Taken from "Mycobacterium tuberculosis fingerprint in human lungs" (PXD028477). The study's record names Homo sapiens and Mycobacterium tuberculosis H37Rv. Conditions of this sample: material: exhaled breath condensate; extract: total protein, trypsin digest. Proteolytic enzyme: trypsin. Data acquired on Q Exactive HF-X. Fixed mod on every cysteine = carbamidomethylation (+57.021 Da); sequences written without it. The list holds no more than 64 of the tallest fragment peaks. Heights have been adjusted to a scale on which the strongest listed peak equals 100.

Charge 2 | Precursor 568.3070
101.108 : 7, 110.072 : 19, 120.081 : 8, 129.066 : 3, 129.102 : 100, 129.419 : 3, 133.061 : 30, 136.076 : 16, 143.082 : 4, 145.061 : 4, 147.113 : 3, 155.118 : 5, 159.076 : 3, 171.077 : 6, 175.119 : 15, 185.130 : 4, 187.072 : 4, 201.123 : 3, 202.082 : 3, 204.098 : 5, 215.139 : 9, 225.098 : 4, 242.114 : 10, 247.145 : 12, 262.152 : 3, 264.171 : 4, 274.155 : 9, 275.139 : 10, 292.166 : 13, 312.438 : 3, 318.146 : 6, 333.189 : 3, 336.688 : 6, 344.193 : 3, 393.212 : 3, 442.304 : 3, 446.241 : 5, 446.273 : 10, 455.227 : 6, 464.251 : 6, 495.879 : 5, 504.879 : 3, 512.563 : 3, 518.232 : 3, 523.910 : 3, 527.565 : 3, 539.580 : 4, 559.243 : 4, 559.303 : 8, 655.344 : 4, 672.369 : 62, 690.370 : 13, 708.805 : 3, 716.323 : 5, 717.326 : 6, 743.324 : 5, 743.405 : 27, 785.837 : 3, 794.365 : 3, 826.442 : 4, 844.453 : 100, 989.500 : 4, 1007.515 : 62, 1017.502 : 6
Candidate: KYTAPEISAR, near certain
Chemical formula: C50H82N14O16
Error: -3.4 ppm
Explained intensity: 54%
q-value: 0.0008
Protein's organism: Mycobacterium tuberculosis
Residues whose order the peaks leave open: P5-E6, S8-A9
Ions assigned: a1 at 101.108, Imm-Y at 136.076, internal SA at 159.076, y1 at 175.119, internal IS at 201.123, a2 at 264.171, b2-H2O at 274.155, b2-NH3 at 275.139, b2 at 292.166, y3 at 333.189, y6++ at 336.688, b3 at 393.212, b4-H2O at 446.241, y4 at 446.273, b4 at 464.251, precursor-H2O++ at 559.303, y6-NH3 at 655.344, y6 at 672.369, y7 at 743.405, y8-H2O at 826.442, y8 at 844.453, y9-H2O at 989.500, y9 at 1007.515